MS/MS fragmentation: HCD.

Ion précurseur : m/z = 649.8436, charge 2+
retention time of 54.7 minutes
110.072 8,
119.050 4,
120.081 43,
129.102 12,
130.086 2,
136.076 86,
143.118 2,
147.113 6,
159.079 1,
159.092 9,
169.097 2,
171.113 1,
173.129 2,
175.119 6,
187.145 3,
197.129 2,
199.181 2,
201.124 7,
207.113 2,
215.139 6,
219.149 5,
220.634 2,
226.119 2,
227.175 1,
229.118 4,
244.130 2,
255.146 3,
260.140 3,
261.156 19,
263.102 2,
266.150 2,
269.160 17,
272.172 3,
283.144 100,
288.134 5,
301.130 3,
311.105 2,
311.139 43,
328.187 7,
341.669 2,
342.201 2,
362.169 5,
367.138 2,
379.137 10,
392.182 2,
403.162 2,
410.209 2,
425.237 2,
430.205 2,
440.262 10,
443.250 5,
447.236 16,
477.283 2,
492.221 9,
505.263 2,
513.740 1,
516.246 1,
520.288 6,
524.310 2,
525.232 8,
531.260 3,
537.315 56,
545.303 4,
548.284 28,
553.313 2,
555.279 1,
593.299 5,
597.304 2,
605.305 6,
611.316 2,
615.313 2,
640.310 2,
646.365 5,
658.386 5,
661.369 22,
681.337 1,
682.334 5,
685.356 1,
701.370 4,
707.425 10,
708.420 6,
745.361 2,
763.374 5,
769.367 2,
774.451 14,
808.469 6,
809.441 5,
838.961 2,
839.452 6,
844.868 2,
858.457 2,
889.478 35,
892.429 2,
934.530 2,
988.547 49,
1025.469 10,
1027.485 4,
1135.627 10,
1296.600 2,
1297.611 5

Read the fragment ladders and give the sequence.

The precursor at m/z 649.8436, charge 2+, has a neutral mass of 1297.673 Da.

The y ladder begins at 19.018 (water plus a proton) and is read from the C-terminus:
y1 147.113: +128.095 = K
y2 261.156: +114.043 = N
y3 447.236: +186.080 = W
y4 548.284: +101.048 = T
y5 661.369: +113.085 = L/I
y6 774.451: +113.082 = L/I
y7 889.478: +115.027 = D
y8 988.547: +99.069 = V
The last y ion falls 310.13 short of MH+, which corresponds to a gap consistent with F + Y

Beginning at a proton (1.007), read the b ions from the N-terminus:
b2 311.139: +310.132 = a gap consistent with F + Y
b3 410.209: +99.070 = V
b4 525.232: +115.023 = D

Reading, N- to C-terminus: [310.132]VDLLTWNK (unresolved stretches are given as masses). Leu and Ile weigh the same, so both are written L.

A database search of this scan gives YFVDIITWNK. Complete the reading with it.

- YF: calculated 310.132, observed 310.132
Peptide mass: 1297.671 Da (calculated).

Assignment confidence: 0.99
Identified fragments: 147.113 (y(1)+), 261.156 (y(2)+), 447.236 (y(3)+), 548.284 (y(4)+), 661.369 (y(5)+), 774.451 (y(6)+), 889.478 (y(7)+), 988.547 (y(8)+), 311.139 (b(2)+), 410.209 (b(3)+), 525.232 (b(4)+), 129.102 (y(1)-H2O+), 130.086 (y(1)-NH3+), 244.130 (y(2)-NH3+), 430.205 (y(3)-NH3+), 531.260 (y(4)-NH3+), 283.144 (a(2)+), 187.145 (int. IT-CO), 197.129 (int. IT-H2O), 199.181 (int. II-CO), 201.124 (int. DI-CO), 215.139 (int. IT), 227.175 (int. II), 229.118 (int. DI), 260.140 (int. TW-CO), 288.134 (int. TW), 301.130 (int. WN), 328.187 (int. VDI), 342.201 (int. DII), 362.169 (int. FVD), 443.250 (int. DIIT), 120.081 (F immonium), 136.076 (Y immonium), 159.092 (W immonium)